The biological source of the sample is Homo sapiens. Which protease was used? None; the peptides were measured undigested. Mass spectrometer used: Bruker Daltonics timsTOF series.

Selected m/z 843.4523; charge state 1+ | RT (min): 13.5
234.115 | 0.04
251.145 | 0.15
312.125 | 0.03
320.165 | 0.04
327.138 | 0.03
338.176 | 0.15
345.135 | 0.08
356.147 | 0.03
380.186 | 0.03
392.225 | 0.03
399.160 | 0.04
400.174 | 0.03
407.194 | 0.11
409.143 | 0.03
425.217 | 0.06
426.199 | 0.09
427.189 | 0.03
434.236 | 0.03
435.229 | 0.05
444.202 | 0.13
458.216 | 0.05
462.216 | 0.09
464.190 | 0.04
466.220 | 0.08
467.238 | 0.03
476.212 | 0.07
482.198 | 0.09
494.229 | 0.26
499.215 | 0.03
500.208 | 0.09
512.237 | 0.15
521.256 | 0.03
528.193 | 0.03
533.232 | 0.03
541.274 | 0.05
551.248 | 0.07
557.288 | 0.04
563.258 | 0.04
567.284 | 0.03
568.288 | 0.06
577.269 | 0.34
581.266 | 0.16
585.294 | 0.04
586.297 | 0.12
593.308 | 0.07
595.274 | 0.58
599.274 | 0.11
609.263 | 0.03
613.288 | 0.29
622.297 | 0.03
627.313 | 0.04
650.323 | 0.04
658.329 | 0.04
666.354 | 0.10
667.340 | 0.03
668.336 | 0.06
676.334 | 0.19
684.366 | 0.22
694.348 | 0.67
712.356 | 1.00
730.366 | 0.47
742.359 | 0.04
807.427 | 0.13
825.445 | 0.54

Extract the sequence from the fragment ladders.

The neutral mass is 842.445 Da for the 1+ precursor at m/z 843.4523.

We read the b series from the N-terminus, starting from a proton (1.007):
b2 251.145: +250.138 = a gap that fits H + L/I (order open)
b3 338.176: +87.031 = S
b4 425.217: +87.041 = S
b5 512.237: +87.020 = S
b6 613.288: +101.051 = T
b7 712.356: +99.068 = V
Remainder from the last b ion to MH+ minus water: 113.09 = L/I

The steps fix <gap 250.138>SSSTVL, where a mass stands for residues that they leave open. Mass does not tell L from I, so L stands for either.

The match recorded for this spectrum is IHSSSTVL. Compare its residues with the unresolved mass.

IH weighs 250.143, for the gap of 250.138.
The peptide's calculated mass is 842.450 Da.

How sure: near certain
Fragment matches: b2 at 251.15, int HSS at 312.13, b3 at 338.18, int HSSS at 399.16, b4-H2O at 407.19, b4 at 425.22, b5-H2O at 494.23, b5 at 512.24, a6 at 585.29, y6 at 593.31, b6-H2O at 595.27, b6 at 613.29, a7 at 684.37, b7-H2O at 694.35, b7 at 712.36, y7 at 730.37, precursor-H2O at 825.45